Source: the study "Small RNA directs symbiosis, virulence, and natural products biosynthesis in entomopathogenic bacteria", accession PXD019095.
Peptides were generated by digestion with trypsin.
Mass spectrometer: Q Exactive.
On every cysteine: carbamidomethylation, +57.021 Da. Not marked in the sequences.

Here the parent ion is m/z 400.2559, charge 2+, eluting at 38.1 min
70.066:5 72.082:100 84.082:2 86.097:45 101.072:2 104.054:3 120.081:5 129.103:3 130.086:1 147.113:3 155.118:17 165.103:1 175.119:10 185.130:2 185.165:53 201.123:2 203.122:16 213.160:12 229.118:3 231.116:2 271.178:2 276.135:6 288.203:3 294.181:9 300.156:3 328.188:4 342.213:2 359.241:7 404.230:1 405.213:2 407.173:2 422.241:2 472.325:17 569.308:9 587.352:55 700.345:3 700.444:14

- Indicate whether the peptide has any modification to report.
  Nope.

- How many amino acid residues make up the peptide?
  Length: 7 residues.

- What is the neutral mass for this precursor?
  798.497 Da, the result of (m/z minus 1.00728) times 2.

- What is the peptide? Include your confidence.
  * VLDLAIR, 99%

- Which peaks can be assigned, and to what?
  m/z 175.119: y1
m/z 288.203: y2
m/z 359.241: y3
m/z 472.325: y4
m/z 587.352: y5
m/z 294.181: y5²⁺
m/z 213.160: b2
m/z 328.188: b3
m/z 271.178: y2-NH3
m/z 342.213: y3-NH3
m/z 185.165: a2
m/z 185.130: int LA
m/z 201.123: int LD-CO
m/z 229.118: int LD
m/z 300.156: int DLA
m/z 72.082: imm V
m/z 86.097: imm L/I

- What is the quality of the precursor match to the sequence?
  Theoretical m/z = 400.2554, thus error = +1.1 ppm.

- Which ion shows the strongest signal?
  At m/z 72.082 the ion is imm V, which denotes the immonium ion of valine.

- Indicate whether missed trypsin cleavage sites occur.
  There are none.

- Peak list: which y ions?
  y1, y2, y3, y4 and y5.